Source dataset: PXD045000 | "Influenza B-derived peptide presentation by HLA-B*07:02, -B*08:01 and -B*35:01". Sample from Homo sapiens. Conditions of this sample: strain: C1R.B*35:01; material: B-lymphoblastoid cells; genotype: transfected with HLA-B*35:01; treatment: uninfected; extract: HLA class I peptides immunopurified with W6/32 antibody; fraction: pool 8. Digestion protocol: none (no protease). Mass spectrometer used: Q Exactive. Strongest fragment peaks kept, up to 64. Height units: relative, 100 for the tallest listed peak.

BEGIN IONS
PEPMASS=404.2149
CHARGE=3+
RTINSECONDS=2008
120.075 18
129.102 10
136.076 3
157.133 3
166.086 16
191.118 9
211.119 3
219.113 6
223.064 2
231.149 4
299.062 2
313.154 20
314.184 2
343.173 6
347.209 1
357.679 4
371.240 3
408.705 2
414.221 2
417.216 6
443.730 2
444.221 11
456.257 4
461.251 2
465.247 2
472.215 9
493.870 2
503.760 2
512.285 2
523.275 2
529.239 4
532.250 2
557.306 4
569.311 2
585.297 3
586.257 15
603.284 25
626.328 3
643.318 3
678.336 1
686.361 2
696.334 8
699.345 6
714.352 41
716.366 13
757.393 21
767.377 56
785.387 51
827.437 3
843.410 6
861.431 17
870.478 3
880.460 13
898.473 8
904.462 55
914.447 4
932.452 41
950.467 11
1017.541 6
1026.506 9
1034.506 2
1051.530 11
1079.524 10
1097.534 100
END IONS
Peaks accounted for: 166.086 (y1), 313.154 (y2), 512.285 (y4), 569.311 (y5), 626.328 (y6), 1026.506 (y9), 1097.534 (y10), 456.257 (b4), 585.297 (b5), 699.345 (b7), 827.437 (b8), 414.221 (b8²⁺), 898.473 (b9), 523.275 (b10²⁺), 1079.524 (y10-H2O), 880.460 (b9-H2O), 157.133 (a2), 557.306 (a5), 870.478 (a9), 314.184 (int(GGKA)), 343.173 (int(ARD)), 347.209 (int(KAF)), 472.215 (int(ARDE))
Hits: {"IARDEGGKAFF": "secure"}
Modifications: none; Monoisotopic mass: 1209.6142 Da; Share of listed intensity explained: 32%; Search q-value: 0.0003; Protein: ADP/ATP translocase 2 (SLC25A5, P05141); Position in protein: 261-271; Protein's organism: Homo sapiens; Measured neutral mass: 1209.623 Da; Order taken from the database: R3-D4